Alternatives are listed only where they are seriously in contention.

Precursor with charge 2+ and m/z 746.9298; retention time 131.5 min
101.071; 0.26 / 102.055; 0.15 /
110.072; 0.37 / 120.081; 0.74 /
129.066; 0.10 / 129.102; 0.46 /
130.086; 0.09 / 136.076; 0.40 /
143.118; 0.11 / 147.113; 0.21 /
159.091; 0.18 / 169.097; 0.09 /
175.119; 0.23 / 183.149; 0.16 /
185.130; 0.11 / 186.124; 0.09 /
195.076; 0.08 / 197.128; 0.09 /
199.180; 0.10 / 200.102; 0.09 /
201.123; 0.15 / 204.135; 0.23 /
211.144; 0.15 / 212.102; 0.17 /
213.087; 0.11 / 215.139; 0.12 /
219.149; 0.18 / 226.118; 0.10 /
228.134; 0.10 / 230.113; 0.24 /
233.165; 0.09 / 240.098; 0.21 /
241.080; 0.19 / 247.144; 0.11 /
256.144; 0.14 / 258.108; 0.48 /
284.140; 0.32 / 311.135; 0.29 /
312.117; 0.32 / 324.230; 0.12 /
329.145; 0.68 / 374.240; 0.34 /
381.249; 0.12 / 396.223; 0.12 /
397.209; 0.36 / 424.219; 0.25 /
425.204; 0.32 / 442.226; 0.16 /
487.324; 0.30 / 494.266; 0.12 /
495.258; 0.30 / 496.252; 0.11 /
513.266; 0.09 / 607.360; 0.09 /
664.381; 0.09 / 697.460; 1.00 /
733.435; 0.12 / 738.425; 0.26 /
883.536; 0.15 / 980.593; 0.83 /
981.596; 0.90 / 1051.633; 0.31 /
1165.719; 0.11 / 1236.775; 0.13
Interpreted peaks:
y1 +K: 147.11
y2 +G: 204.14
y4 +GL: 374.24
y5 +I: 487.32
y7 +PI: 697.46
y8 +W: 883.54
y9 +P: 980.59
y10 +A: 1051.63
b2 +QE: 258.11
b3 +A: 329.15
b4 +L: 442.23
b5 +A: 513.27
y1-H2O: 129.10
y1-NH3: 130.09
y2-H2O: 186.12
b2-H2O: 240.10
b2-NH3: 241.08
b3-H2O: 311.14
b3-NH3: 312.12
b4-H2O: 424.22
b4-NH3: 425.20
b5-H2O: 495.26
a1: 101.07
a2: 230.11
internal AP: 169.10
internal PI-CO: 183.15
internal AL: 185.13
internal PI: 211.14
internal GLG: 228.13
internal PW-CO: 256.14
internal PW: 284.14
internal PII: 324.23
internal PIIG: 381.25
internal PWPII: 607.36
internal PWPIIG: 664.38
E immonium: 102.06
W immonium: 159.09
y9 M+1: 981.60
Best match: QEALAPWPIIGLGK (prob. 99%)
Molecular formula: C71H113N17O18
Intensity explained: 69%
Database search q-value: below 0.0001
Protein match: Transmembrane protein 245 (Tmem245, B1AZA5)
Protein's organism: Mus musculus

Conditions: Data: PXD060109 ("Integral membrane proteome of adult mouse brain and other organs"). The sample was sourced from Mus musculus. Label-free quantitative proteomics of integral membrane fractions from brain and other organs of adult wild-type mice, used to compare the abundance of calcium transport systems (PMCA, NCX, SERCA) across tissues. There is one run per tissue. The sample: genotype: wild type; material: bladder; extract: integral membrane fraction (carbonate-extracted); time: adult. Protein digestion was performed with trypsin.